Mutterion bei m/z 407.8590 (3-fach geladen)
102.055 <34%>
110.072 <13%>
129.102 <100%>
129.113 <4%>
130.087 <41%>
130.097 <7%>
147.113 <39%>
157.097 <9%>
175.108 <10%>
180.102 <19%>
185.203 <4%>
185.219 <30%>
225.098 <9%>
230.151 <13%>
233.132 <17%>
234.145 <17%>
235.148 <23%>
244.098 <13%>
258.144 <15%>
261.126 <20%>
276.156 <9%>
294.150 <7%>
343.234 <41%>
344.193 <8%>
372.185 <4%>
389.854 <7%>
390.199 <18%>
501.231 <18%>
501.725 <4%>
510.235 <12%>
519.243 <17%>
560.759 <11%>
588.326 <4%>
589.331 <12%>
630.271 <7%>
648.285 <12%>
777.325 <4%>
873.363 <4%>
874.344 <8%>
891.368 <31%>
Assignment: TTKNEEENEK, almost certain, 99%
Molecular formula: C48H80N14O23
Monoisotopic mass: 1220.5521 Da
Intensity explained: 63%
Taxon: Homo sapiens
Neutral mass: 1220.555 Da
Stretches of unproven order: none
Matched peaks:
m/z 102.055: imm. E
m/z 129.102: y1-H2O
m/z 130.087: y1-NH3
m/z 147.113: y1
m/z 157.097: b3-H2O²⁺
m/z 175.108: a2
m/z 230.151: internal TK
m/z 258.144: y2-H2O
m/z 276.156: y2
m/z 344.193: internal TKN
m/z 372.185: y3-H2O
m/z 390.199: y3
m/z 501.231: y4-H2O
m/z 501.725: y8-NH3²⁺
m/z 510.235: y8²⁺
m/z 519.243: y4
m/z 560.759: y9²⁺
m/z 630.271: y5-H2O
m/z 648.285: y5
m/z 777.325: y6
m/z 873.363: y7-H2O
m/z 874.344: y7-NH3
m/z 891.368: y7

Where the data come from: This one is from Homo sapiens. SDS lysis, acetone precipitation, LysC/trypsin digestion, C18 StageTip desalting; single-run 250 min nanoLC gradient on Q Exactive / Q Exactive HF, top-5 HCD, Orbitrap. Recorded for this sample: material: high-grade serous ovarian tumour tissue; clinical group: high-grade serous ovarian cancer. The digest was prepared with trypsin. Fragmentation: HCD.